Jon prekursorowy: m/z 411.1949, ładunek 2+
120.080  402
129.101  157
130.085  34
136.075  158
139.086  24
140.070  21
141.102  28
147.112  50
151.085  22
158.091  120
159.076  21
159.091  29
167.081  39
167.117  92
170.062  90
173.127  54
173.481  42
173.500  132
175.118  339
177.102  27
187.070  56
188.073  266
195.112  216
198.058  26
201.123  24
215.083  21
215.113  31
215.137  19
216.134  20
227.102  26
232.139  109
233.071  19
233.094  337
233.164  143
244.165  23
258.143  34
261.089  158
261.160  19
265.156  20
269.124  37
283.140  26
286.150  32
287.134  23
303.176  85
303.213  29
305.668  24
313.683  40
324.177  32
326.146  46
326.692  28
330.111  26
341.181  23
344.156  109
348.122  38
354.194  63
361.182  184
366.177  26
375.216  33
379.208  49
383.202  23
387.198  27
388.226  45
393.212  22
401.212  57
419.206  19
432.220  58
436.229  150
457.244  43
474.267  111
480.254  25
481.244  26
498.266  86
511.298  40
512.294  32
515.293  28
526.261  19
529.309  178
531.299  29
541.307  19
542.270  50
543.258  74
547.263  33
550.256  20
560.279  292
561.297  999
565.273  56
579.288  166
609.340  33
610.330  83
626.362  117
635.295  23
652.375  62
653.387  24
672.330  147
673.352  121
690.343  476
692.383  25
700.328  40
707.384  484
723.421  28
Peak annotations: {"y1-NH3": 158.091, "y1": 175.118, "a2": 233.094, "internal SLG": 258.143, "b2": 261.089, "y2-H2O": 286.150, "y2-NH3": 287.134, "b3-H2O": 330.111, "y3-NH3": 344.156, "b3": 348.122, "y3": 361.182, "y4-NH3": 457.244, "y4": 474.267, "y5": 561.297, "y6-H2O": 672.330, "y6": 690.343}
Top hit: MESLGER - high, 99%
Mods: none; Monoisotopic mass: 820.3749 Da; Share of listed intensity explained: 36%; Organism: Mus musculus; Residues the ladder does not order: G5-E6

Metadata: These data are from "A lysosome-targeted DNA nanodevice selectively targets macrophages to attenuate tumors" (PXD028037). The sample was obtained from Mus musculus. The proteins were cleaved with trypsin. Mass spectrometer Orbitrap Fusion Lumos, fragmentation HCD.